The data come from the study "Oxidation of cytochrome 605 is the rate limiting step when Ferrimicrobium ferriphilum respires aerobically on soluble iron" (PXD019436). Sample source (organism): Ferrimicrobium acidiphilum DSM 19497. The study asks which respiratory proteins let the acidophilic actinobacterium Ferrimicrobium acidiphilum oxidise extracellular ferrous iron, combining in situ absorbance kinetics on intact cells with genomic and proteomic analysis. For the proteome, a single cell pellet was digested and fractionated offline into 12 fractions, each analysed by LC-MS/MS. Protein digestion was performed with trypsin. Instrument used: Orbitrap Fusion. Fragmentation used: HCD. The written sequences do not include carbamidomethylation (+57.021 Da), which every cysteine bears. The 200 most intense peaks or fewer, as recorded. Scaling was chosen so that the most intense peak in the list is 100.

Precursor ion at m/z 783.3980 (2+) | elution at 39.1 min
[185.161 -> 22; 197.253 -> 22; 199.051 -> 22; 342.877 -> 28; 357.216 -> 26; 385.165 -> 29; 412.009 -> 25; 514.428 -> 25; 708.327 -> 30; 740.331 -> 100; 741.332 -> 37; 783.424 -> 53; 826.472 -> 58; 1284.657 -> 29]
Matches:
  TAALLEQVPGM[Oxidation]TTAF	very weak
  TAALLEQVP[Oxidation]GMTTAF	very weak
Too few site-determining ions to place the modification firmly.
Peak identities, assuming the first: 357.216 -> b4 | 740.331 -> y7 | 741.332 -> y7 M+1 | 826.472 -> b8